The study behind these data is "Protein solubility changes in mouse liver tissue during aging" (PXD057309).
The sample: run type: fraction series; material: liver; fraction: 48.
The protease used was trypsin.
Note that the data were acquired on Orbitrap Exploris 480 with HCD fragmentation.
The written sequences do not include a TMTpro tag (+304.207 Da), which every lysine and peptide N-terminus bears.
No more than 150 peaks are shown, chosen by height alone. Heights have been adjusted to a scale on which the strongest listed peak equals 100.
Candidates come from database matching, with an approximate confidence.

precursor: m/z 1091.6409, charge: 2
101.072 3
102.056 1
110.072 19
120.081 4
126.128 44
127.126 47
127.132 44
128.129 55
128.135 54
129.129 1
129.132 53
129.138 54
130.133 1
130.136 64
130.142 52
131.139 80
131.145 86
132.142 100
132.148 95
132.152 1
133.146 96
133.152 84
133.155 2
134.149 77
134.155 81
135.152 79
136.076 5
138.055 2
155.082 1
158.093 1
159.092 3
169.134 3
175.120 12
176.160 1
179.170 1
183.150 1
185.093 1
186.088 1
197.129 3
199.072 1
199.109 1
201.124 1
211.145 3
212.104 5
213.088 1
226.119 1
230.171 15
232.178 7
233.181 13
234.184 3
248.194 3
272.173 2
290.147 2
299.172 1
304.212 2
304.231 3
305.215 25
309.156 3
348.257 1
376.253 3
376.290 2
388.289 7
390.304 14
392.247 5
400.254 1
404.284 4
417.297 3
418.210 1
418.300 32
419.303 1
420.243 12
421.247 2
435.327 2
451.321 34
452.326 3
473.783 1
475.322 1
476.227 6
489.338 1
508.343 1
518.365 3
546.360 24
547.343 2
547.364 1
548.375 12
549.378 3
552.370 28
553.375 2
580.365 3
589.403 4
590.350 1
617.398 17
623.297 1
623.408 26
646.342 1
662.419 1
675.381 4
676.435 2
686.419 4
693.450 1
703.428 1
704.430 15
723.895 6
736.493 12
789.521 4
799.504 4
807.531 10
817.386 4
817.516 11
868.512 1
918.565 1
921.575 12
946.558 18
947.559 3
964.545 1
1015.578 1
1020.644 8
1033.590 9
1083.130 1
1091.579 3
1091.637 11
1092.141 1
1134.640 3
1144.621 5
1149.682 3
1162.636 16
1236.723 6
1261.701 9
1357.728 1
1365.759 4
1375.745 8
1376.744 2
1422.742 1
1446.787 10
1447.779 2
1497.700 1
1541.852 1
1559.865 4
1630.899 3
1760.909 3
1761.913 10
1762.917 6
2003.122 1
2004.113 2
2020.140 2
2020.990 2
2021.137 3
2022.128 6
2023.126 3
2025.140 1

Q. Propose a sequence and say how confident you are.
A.
1. LQASLESEVNALATK | 99%

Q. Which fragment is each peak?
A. 451.321 = y1 +K, 552.370 = y2 +T, 623.408 = y3 +A, 736.493 = y4 +L, 807.531 = y5 +A, 921.575 = y6 +N, 1020.644 = y7 +V, 1149.682 = y8 +E, 1236.723 = y9 +S, 1365.759 = y10 +E, 418.300 = b1 +L, 546.360 = b2 +Q, 617.398 = b3 +A, 704.430 = b4 +S, 817.516 = b5 +L, 946.558 = b6 +E, 1033.590 = b7 +S, 1162.636 = b8 +E, 1261.701 = b9 +V, 1375.745 = b10 +N, 1446.787 = b11 +A, 1559.865 = b12 +L, 1630.899 = b13 +A, 789.521 = y5-H2O, 686.419 = b4-H2O, 799.504 = b5-H2O, 1015.578 = b7-H2O, 1144.621 = b8-H2O, 1357.728 = b10-H2O, 1541.852 = b12-H2O, 390.304 = a1, 518.365 = a2, 589.403 = a3, 676.435 = a4, 918.565 = a6, 1134.640 = a8, 1083.130 = precursor-NH3++, 1091.637 = precursor++, 158.093 = internal NA-CO, 186.088 = internal NA, 201.124 = internal SL, 299.172 = internal NAL, 101.072 = imm(Q), 102.056 = imm(E), 305.215 = cleaved tag, 126.128 = tag reporter, 127.126 = tag reporter, 127.132 = tag reporter, 128.129 = tag reporter, 128.135 = tag reporter, 129.129 = tag reporter, 129.132 = tag reporter, 129.138 = tag reporter, 130.133 = tag reporter, 130.136 = tag reporter, 130.142 = tag reporter, 131.139 = tag reporter, 131.145 = tag reporter, 132.142 = tag reporter, 132.148 = tag reporter, 132.152 = tag reporter, 133.146 = tag reporter, 133.152 = tag reporter, 133.155 = tag reporter, 134.149 = tag reporter, 134.155 = tag reporter, 135.152 = tag reporter, 419.303 = b1 iso1, 452.326 = y1 iso1, 547.364 = b2 iso1, 553.375 = y2 iso1, 947.559 = b6 iso1, 1092.141 = precursor++ iso1, 1376.744 = b10 iso1, 1447.779 = b11 iso1

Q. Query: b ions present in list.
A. b1, b2, b3, b4, b5, b6, b7, b8, b9, b10, b11, b12 and b13.

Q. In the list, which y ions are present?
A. y1, y2, y3, y4, y5, y6, y7, y8, y9 and y10.

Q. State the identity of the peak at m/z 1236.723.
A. At m/z 1236.723 the ion is y9, which denotes the last 9 residues (SEVNALATK), charge 1+.

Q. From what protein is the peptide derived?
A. Ankycorbin (Rai14, Q9EP71), residues 791 to 805.